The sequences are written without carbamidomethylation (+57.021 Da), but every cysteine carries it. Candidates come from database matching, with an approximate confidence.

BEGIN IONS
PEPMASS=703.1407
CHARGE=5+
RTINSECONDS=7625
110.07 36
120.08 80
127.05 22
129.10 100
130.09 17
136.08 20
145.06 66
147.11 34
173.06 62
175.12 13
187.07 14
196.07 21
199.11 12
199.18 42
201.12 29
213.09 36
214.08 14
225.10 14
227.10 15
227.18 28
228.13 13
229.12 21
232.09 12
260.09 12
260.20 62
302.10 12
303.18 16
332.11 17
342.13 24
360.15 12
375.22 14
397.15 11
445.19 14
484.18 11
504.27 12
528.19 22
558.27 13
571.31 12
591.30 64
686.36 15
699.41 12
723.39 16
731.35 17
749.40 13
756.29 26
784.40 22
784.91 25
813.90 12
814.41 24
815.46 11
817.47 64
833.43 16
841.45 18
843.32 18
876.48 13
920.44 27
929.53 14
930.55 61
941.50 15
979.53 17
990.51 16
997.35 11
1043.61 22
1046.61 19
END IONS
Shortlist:
1. DGSGDSHPDFPEDADIDLKDVDKILLISEDLK (very likely, 90%)
Mods: none | Chemical formula: C152H239N37O58 | Monoisotopic mass: 3510.6890 Da | Precursor error: -6.2 ppm | Matched intensity: 65% | Bond coverage: 9 of 31 | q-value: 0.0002 | Protein: Peptidyl-prolyl cis-trans isomerase D (Ppid, Q9CR16) | Position in protein: 196-227 | Organism: Mus musculus | Neutral mass: 3510.667 Da | Residues whose order the peaks leave open: D1-G2, G4-I24
Assigned peaks:
- 110.07: H immonium
- 120.08: F immonium
- 129.10: y1-H2O
- 130.09: y1-NH3
- 145.06: a2
- 147.11: y1
- 173.06: b2
- 187.07: int DA
- 199.11: int PE-CO
- 199.18: int IL-CO
- 201.12: int IS
- 213.09: int PD
- 225.10: int SH
- 227.10: int PE
- 227.18: int IL
- 229.12: int DI
- 232.09: a3
- 260.09: b3
- 260.20: y2
- 302.10: int DAD
- 332.11: int SED
- 342.13: int PED
- 360.15: int PDF
- 375.22: y3
- 397.15: int GDSH
- 445.19: int ISED
- 504.27: y4
- 528.19: int PEDAD
- 591.30: y5
- 817.47: y7
- 930.55: y8

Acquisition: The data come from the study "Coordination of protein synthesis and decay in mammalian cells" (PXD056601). The sample under study is from Mus musculus. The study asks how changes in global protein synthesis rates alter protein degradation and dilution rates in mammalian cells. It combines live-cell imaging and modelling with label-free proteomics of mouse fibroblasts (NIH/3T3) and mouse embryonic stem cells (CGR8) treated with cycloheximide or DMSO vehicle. The proteins had been digested by trypsin. Fragmentation was carried out by HCD, with Orbitrap Exploris 480 as the instrument.